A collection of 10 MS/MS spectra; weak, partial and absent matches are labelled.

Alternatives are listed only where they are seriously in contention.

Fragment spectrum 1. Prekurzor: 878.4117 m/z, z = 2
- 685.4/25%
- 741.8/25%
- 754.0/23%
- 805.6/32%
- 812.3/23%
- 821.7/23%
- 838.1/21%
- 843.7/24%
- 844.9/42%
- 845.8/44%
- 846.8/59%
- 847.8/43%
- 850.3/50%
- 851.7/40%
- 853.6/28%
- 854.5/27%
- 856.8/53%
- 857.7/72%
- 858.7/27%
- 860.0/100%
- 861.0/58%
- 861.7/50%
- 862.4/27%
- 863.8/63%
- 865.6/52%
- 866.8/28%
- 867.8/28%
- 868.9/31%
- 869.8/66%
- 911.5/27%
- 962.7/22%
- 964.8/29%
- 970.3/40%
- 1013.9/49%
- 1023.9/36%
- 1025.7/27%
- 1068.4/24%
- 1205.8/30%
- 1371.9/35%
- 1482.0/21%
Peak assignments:
812.3: y15-H2O^2
821.7: y15^2
869.8: precursor-H2O^2
1025.7: y9
Peptide call: NATLTN[Deamidated]DTESDAHPIR
Estimated confidence: 0.15
Lower-ranked matches: N[Deamidated]ATLTNDTESDAHPIR (confidence 0.10)
The doubt is over which residue is modified.

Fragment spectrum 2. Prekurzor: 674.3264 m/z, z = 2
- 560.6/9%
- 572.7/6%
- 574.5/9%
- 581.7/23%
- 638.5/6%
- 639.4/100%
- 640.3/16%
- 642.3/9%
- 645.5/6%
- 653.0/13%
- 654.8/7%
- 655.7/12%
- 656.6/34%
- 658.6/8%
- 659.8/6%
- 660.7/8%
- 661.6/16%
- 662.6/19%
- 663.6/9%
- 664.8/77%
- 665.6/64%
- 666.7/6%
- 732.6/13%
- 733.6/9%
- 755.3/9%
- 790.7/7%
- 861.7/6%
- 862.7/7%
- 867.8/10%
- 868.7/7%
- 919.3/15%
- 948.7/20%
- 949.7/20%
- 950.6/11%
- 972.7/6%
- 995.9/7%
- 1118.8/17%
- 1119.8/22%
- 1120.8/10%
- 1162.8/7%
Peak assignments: none
Peptide call: unknown

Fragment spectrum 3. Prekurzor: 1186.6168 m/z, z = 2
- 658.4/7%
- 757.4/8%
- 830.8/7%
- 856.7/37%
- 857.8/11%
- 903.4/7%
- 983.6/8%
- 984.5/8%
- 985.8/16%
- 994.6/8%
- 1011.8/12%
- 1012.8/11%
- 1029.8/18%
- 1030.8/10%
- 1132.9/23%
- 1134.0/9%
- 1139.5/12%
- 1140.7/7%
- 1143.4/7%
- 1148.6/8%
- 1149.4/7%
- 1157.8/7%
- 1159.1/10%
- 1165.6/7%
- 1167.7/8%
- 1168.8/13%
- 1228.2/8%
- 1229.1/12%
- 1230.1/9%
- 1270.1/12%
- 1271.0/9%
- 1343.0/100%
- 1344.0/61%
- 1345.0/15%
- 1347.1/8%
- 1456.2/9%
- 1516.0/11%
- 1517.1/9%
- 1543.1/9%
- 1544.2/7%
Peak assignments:
856.7: y8
857.8: y8 isotope
985.8: y9
1011.8: b9-H2O
1029.8: b9
1030.8: b9 isotope
1132.9: y10
1134.0: y10 isotope
1343.0: y12
1344.0: y12 isotope
1456.2: y13
1516.0: b13
1517.1: b13 isotope
1543.1: y14
1544.2: y14 isotope
Peptide call: IAQWNSESLPIFEPGLDEVVK via the M+1 peak
Estimated confidence: 0.90
Formula: C109H167N25O34

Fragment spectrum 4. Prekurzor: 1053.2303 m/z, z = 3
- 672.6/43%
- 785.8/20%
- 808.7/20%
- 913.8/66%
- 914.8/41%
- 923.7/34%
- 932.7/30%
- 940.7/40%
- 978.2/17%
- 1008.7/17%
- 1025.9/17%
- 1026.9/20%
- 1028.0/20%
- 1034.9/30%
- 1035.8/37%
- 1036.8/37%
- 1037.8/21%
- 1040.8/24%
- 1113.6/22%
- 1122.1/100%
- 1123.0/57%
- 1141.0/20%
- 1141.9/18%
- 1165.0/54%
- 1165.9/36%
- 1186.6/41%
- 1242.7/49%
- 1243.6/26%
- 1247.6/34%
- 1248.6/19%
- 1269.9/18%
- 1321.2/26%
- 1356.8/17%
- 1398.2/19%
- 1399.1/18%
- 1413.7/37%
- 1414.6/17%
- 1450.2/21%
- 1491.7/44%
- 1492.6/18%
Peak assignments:
672.6: y6
785.8: y7
913.8: y9
914.8: y9 isotope
1026.9: y10
1035.8: b10-H2O
1122.1: b20^2
1186.6: b22^2
1242.7: b23^2
1269.9: y12 or b12
1321.2: y24^2
1356.8: b25^2
1413.7: b26^2
1491.7: b28^2
Peptide call: IVESSPALQQSEEFLDIQN[Deamidated]LGAIDILGVR via the M+2 peak
Estimated confidence: 0.45
Lower-ranked matches: IVESSPALQQSEEFLDIQ[Deamidated]NLGAIDILGVR via the M+2 peak (confidence 0.20)

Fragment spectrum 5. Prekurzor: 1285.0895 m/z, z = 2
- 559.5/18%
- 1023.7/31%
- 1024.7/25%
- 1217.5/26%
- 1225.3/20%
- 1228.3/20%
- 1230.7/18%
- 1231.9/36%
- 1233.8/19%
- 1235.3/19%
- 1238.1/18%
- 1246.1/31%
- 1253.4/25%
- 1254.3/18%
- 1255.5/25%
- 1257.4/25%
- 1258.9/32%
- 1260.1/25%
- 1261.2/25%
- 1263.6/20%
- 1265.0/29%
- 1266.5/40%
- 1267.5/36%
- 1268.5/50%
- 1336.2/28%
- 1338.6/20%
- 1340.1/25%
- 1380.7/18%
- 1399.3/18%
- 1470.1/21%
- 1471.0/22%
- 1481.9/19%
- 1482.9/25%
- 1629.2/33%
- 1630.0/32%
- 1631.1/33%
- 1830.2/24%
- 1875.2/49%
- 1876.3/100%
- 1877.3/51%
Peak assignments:
559.5: b5-H2O
1023.7: y9
1024.7: y9 isotope
1266.5: y11
1267.5: y11 isotope
1380.7: y12
1481.9: y13
1629.2: y14
1630.0: y14 isotope
Peptide call: QGLN[Deamidated]YYSIFTNDQPIESYMAGR via the M+1 peak
Estimated confidence: 0.25
Lower-ranked matches: QGLNYYSIFTN[Deamidated]DQPIESYMAGR via the M+1 peak (confidence 0.25)

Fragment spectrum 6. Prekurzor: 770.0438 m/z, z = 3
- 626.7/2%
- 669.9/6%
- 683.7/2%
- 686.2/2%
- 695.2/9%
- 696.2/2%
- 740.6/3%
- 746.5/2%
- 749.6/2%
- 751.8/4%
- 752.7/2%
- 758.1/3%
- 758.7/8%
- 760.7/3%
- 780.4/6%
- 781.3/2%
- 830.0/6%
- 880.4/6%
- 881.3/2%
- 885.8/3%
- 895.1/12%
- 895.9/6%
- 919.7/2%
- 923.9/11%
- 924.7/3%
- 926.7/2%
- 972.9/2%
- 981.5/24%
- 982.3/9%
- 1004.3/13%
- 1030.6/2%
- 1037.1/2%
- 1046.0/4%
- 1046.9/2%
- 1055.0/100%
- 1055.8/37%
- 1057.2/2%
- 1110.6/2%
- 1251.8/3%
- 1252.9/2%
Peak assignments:
695.2: y12^2
923.9: y17^2
981.5: y18^2
Peptide call: AQFDSTVGIHPTAAEEFVTMR via the M+1 peak
Estimated confidence: 0.40

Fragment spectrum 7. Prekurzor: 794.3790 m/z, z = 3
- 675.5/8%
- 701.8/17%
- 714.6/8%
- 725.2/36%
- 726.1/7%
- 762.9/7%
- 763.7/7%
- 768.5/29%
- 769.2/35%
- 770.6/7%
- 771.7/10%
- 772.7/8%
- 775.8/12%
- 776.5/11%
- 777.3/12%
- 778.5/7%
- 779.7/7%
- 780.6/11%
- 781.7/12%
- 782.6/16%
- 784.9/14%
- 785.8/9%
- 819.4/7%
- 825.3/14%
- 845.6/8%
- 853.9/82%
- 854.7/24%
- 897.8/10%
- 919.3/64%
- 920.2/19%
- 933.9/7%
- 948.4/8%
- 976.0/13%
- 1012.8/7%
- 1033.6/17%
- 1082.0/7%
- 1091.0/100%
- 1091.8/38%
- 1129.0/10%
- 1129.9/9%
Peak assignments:
725.2: y13^2
769.2: y14^2
825.3: y15^2
853.9: y16^2
919.3: y17^2
976.0: y18^2
1033.6: y19^2
1082.0: y20-H2O^2
1091.0: y20^2
Peptide call: SIDDLMGLSGEN[Deamidated]TGPLPDQHQR
Estimated confidence: 0.50
Lower-ranked matches: SIDDLMGLSGENTGPLPDQ[Deamidated]HQR (confidence 0.10); SIDDLMGLSGENTGPLPDQHQ[Deamidated]R (confidence 0.10)

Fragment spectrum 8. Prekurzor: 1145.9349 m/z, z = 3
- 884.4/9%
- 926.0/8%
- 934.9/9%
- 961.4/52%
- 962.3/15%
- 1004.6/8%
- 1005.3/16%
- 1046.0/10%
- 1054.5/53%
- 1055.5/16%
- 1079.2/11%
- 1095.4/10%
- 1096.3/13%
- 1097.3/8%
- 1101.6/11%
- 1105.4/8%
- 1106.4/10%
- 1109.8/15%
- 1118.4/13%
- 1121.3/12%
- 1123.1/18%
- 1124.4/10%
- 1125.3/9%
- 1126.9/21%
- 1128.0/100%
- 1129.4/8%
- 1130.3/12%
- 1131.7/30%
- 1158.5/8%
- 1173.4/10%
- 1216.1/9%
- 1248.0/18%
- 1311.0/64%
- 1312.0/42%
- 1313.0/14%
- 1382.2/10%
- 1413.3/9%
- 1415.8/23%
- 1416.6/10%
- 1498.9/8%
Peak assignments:
1054.5: y21^2
1311.0: y12
1312.0: y12 isotope
Peptide call: AEGEDIVEDVQAAAVVGLTASVPTDPIAVLVEEK via the M+1 peak
Estimated confidence: 0.35

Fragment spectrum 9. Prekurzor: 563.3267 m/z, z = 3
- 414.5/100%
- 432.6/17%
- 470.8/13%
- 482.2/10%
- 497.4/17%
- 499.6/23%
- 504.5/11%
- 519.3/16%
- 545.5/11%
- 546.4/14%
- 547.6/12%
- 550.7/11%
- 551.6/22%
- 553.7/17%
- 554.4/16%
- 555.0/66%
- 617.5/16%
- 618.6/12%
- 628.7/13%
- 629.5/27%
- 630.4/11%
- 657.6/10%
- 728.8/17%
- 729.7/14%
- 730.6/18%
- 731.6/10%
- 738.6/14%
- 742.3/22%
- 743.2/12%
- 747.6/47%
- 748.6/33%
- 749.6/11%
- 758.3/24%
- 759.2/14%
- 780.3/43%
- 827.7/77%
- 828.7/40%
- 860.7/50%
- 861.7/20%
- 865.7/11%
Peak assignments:
414.5: y7^2
504.5: y4
617.5: y5
730.6: y6
731.6: y6 isotope
747.6: b7
780.3: y14^2
827.7: y7
828.7: y7 isotope
860.7: b8
861.7: b8 isotope
Peptide call: KSVGFVEIPLLYHGK via the M+1 peak
Estimated confidence: 0.99
Formula: C81H127N19O20

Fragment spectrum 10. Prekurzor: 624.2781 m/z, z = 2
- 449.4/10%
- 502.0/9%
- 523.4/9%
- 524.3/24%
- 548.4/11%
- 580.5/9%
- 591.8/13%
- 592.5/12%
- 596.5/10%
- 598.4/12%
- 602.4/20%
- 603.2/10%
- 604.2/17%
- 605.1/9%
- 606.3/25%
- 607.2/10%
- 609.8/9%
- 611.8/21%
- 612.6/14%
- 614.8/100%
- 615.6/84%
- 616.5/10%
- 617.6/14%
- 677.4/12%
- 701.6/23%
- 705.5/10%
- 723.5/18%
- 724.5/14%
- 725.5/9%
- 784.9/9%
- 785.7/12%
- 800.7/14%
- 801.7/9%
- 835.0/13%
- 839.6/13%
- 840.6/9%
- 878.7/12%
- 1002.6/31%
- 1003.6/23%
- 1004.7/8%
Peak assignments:
502.0: y8^2
523.4: b4
524.3: y4
614.8: precursor-H2O^2
705.5: b6-H2O
723.5: b6
839.6: y7
1002.6: y8
1003.6: y8 isotope
Peptide call: MLYDTVSDM[Oxidation]R via the M+1 peak
Estimated confidence: 0.60

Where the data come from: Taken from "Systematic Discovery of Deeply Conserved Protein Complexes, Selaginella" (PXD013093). Derived from Selaginella moellendorffii. Proteins were cut into peptides with trypsin. These spectra were measured on Orbitrap Fusion Lumos. The fragment scans are low resolution (about ±0.5 m/z).